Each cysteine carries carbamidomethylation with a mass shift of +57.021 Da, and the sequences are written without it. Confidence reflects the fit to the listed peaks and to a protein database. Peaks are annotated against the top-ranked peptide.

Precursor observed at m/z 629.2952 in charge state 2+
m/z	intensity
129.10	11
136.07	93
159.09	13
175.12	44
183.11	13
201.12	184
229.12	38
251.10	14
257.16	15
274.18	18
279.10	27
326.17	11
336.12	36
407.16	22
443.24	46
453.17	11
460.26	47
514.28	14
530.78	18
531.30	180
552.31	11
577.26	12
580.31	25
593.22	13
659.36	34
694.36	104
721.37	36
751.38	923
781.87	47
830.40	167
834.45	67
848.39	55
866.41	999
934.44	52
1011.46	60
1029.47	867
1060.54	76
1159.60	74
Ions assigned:
| m/z | ion |
|---|---|
| 175.12 | y1 +R |
| 274.18 | y2 +V |
| 460.26 | y3 +W |
| 531.30 | y4 +A |
| 694.36 | y5 +Y |
| 751.38 | y6 +G |
| 866.41 | y7 +D |
| 1029.47 | y8 +Y |
| 229.12 | b2 +DL |
| 257.16 | y2-NH3 |
| 443.24 | y3-NH3 |
| 514.28 | y4-NH3 |
| 1011.46 | y8-H2O |
| 201.12 | a2 |
| 251.10 | YD-CO internal |
| 279.10 | YD internal |
| 336.12 | YDG internal |
| 407.16 | DGYA internal |
| 136.07 | Imm-Y |
| 159.09 | Imm-W |
Candidate sequences:
1) DLYDGYAWVR | 0.99
Modifications: none; Elemental formula: C59H80N14O17; Theoretical neutral mass: 1256.5826 Da; Precursor mass error: -5.4 ppm

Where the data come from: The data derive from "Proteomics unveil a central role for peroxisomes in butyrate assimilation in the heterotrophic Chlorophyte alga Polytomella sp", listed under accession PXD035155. organism=Polytomella sp. SAG 198.80. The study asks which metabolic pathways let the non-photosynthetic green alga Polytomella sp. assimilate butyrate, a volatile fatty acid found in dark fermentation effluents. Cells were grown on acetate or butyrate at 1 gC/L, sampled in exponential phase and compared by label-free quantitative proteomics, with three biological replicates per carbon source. The sample: strain: SAG 198.80; material: cells; medium: HAP medium with acetate (1 gC/L); time: exponential growth phase. Proteins were proteolysed with trypsin. These spectra were measured on Q Exactive HF.